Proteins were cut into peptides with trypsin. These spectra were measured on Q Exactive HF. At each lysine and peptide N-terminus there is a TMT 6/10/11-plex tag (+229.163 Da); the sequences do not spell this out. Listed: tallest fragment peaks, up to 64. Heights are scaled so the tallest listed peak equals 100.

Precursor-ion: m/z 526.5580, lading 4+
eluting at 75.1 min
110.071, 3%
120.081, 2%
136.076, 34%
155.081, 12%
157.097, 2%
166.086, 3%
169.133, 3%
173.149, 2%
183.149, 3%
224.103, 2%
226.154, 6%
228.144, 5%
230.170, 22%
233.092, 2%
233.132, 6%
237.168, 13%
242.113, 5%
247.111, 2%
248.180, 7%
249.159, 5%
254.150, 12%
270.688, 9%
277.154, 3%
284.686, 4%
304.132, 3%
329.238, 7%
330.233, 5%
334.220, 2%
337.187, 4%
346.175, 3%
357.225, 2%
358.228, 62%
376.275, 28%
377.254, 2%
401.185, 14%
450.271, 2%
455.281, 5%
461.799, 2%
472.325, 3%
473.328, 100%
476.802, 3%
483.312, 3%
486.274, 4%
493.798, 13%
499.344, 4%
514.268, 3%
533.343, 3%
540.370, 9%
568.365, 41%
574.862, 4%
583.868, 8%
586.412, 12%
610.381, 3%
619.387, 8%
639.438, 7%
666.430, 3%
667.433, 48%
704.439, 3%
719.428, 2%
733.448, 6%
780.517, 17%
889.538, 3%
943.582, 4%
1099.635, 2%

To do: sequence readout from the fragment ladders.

Neutral precursor mass: 2102.203 Da, from m/z 526.5580 at charge 4+.

Beginning at water plus a proton (19.018), read the y ions from the C-terminus:
y1 376.275: +357.257 = K(+229.16)
y2 473.328: +97.053 = P
y3 586.412: +113.084 = L/I
y4 733.448: +147.036 = M(+15.99)
y(n) 889.538: +156.090 = a gap consistent with R, or G + V
MH+ minus the last y ion: 1213.67 = residues left unassigned

Starting from a proton (1.007), the b series reads from the N-terminus:
b1 358.228: +357.221 = Q with the terminal +229.16
b2 455.281: +97.053 = P
b3 568.365: +113.084 = L/I
b4 667.433: +99.068 = V
b5 780.517: +113.084 = L/I
b6 943.582: +163.065 = Y

b 943.582 plus y 889.538 differs from the neutral mass plus two protons by 271.10 = residues left unassigned

These steps get as far as QPLVLY<271.10><156.090>M[Oxidation]LPK, leaving the gaps open. Mass does not tell L from I, so L stands for either.

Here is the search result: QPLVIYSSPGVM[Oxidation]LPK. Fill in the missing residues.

271.10 = SSP (calculated 271.117)
156.090 = GV (calculated 156.090)
Calculated mass 2102.222 Da; observed 2102.203 Da.

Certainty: 0.99
Assigned peaks: 376.275 = y1 +K | 473.328 = y2 +P | 237.168 = y2(2+) | 586.412 = y3 +L | 733.448 = y4 +M[Oxidation] | 889.538 = y6 +GV | 493.798 = y7(2+) +P | 358.228 = b1 +Q | 455.281 = b2 +P | 568.365 = b3 +L | 667.433 = b4 +V | 780.517 = b5 +I | 943.582 = b6 +Y | 461.799 = y7-64(2+) | 1099.635 = b8-18 | 330.233 = a1 | 540.370 = a3 | 639.438 = a4 | 155.081 = internal PG | 157.097 = internal GV | 224.103 = internal SPG-18 | 242.113 = internal SPG | 247.111 = internal VM[Oxidation] | 249.159 = internal IY-28 | 254.150 = internal PGV | 277.154 = internal IY | 304.132 = internal GVM[Oxidation] | 401.185 = internal PGVM[Oxidation] | 514.268 = internal PGVM[Oxidation]L | 136.076 = Imm-Y | 230.170 = cleaved tag